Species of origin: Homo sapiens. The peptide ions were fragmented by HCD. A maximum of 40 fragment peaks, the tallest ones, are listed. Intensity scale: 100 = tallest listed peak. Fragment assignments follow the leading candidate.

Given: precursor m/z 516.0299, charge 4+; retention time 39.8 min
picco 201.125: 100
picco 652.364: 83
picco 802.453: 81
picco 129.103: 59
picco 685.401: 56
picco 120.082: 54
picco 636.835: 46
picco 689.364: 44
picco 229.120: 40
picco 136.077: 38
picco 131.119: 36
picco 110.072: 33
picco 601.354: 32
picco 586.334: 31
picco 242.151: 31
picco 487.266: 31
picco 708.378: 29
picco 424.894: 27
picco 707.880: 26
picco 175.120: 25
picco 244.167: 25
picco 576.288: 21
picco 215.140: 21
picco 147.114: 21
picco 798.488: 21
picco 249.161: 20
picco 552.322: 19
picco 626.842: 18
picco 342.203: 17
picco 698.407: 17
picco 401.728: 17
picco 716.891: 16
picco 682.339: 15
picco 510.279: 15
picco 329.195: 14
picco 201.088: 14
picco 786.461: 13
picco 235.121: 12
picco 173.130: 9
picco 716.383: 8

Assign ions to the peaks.
* 652.364 = y13++
* 685.401 = y7
* 110.072 = imm. H
* 586.334 = y6
* 487.266 = y5
* 708.378 = y14-NH3++ iso1
* 707.880 = y14-NH3++
* 175.120 = y1
* 798.488 = y8
* 552.322 = y11++
* 329.195 = y3
* 716.383 = y14++

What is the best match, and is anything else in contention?
- EMQKLQAEAPHIVVGTPGR	99%

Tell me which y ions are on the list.
y1, y3, y5, y6, y7, y8, y11, y13 and y14.

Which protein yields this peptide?
Eukaryotic initiation factor 4A-II (EIF4A2, Q14240), residues 144 to 162.